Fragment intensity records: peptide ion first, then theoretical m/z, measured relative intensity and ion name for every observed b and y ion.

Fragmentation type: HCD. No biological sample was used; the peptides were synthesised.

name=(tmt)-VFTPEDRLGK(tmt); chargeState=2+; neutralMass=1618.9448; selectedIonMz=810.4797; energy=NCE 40
329.239	100 b1
376.276	16 y1
409.258	7 y5^2+
433.297	26 y2
476.307	64 b2
522.306	9 y7^2+
537.793	8 b7^2+
546.381	26 y3
577.355	46 b3
646.364	6 y9^2+
702.482	76 y4
803.450	11 b5
817.509	35 y5
918.477	28 b6
1043.605	48 y7
1074.578	6 b7
1144.652	17 y8
1244.684	3 b9
1291.721	52 y9

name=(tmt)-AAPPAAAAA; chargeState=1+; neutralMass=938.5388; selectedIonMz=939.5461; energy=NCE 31
301.207	17 b1
372.244	58 b2
469.297	11 b3
471.256	6 y6
568.309	100 y7
637.387	16 b5
639.346	6 y8
708.424	23 b6
779.461	19 b7
850.498	15 b8

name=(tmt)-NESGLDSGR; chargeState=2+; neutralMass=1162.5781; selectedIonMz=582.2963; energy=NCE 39
175.119	20 y1
232.140	5 y2
319.172	100 y3
344.213	10 b1
434.199	5 y4
473.256	13 b2
560.288	7 b3
604.305	5 y6
617.309	20 b4
691.337	15 y7
730.393	10 b5
820.380	6 y8
845.420	56 b6
932.452	6 b7

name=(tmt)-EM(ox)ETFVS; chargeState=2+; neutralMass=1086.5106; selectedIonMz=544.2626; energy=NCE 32
106.050	5 y1
205.118	20 y2
359.213	3 b1
506.248	7 b2
635.291	12 b3
736.339	58 b4
883.407	100 b5
982.475	3 b6

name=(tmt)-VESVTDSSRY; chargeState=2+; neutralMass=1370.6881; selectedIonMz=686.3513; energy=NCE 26
182.081	4 y1
329.239	16 b1
458.281	16 b2
512.246	85 y4
545.313	7 b3
595.814	44 b9^2+
627.273	3 y5
644.382	12 b4
728.321	6 y6
745.429	8 b5
827.389	5 y7
860.456	100 b6
914.421	20 y8
947.488	8 b7
1034.520	7 b8
1043.464	25 y9

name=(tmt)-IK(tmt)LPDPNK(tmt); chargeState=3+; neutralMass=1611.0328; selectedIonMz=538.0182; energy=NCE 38
294.189	2 y3^2+
343.254	4 b1
350.760	11 b2^2+
376.276	10 y1
407.302	15 b3^2+
490.319	5 y2
513.342	100 b5^2+
587.371	69 y3
635.400	4 y7^2+
702.398	2 y4
799.451	7 y5
813.596	2 b3
912.535	1 y6
1025.676	3 b5

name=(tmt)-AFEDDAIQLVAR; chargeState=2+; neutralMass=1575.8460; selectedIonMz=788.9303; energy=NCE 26
175.119	33 y1
246.156	7 y2
301.207	49 b1
345.224	4 y3
448.276	37 b2
458.309	5 y4
577.318	26 b3
586.367	7 y5
692.345	70 b4
770.488	100 y7
807.372	94 b5
878.409	19 b6
885.515	62 y8
991.493	17 b7
1000.542	18 y9
1119.552	24 b8
1129.585	36 y10
1232.636	10 b9
1276.653	41 y11
1331.704	14 b10
1402.742	17 b11